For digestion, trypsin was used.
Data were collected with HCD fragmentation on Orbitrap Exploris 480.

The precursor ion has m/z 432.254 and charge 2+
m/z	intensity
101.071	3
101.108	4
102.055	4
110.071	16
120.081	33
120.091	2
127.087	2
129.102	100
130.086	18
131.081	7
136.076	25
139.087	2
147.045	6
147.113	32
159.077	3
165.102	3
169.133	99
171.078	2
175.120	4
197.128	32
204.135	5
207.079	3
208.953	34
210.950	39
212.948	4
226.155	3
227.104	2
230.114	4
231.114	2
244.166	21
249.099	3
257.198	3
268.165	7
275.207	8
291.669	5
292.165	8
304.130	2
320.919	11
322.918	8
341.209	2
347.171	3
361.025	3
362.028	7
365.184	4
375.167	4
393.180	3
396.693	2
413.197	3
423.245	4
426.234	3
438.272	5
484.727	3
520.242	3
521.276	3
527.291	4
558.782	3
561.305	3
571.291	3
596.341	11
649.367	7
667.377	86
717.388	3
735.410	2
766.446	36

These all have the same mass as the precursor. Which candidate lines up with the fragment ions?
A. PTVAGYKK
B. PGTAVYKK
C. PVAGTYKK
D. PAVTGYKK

Candidate C. Match counts for b and y ions: 6 for A, 6 for B, 10 for C and 8 for D.

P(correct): 99%
Labelled peaks:
| m/z | ion |
|---|---|
| 147.113 | y1 |
| 275.207 | y2 |
| 438.272 | y3 |
| 596.341 | y5 |
| 667.377 | y6 |
| 766.446 | y7 |
| 197.128 | b2 |
| 268.165 | b3 |
| 426.234 | b5 |
| 717.388 | b7 |
| 129.102 | y1-H2O |
| 130.086 | y1-NH3 |
| 257.198 | y2-H2O |
| 649.367 | y6-H2O |
| 571.291 | b6-H2O |
| 169.133 | a2 |
| 423.245 | prec-H2O++ |
| 131.081 | internal GT-CO |
| 159.077 | internal GT |
| 230.114 | internal AGT |
| 292.165 | internal YK |
| 393.180 | internal AGTY |
| 101.108 | imm. K |
| 136.076 | imm. Y |